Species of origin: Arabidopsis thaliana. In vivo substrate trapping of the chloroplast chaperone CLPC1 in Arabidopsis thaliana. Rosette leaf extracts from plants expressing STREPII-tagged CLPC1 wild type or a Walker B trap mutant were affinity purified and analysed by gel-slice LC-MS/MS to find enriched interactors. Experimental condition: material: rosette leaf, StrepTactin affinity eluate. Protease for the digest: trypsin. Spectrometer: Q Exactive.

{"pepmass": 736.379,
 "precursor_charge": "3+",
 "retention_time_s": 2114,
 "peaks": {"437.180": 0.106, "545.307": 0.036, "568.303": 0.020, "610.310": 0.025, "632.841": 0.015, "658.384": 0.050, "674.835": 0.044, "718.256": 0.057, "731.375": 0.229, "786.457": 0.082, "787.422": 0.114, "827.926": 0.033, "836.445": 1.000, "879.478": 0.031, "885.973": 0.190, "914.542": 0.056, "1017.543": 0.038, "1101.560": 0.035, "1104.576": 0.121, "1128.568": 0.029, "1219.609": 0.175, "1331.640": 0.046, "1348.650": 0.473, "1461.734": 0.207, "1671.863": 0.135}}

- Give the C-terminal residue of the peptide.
  Residue: arginine (R).

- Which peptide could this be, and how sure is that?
  SYWVPLIEDSCKQILDAAR
Reliability: 0.99

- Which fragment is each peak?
  437.180 → b3
545.307 → y5
610.310 → y11++
658.384 → y6
674.835 → y12++
731.375 → y13++
786.457 → y7
827.926 → y15-NH3++
836.445 → y15++
885.973 → y16++
914.542 → y8
1017.543 → y9
1104.576 → y10
1219.609 → y11
1331.640 → y12-NH3
1348.650 → y12
1461.734 → y13
1671.863 → y15

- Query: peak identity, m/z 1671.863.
  At m/z 1671.863: y15, corresponding to the last 15 residues (PLIEDSCKQILDAAR), charge 1+.

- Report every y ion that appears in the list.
  y5, y6, y7, y8, y9, y10, y11, y12, y13, y15 and y16.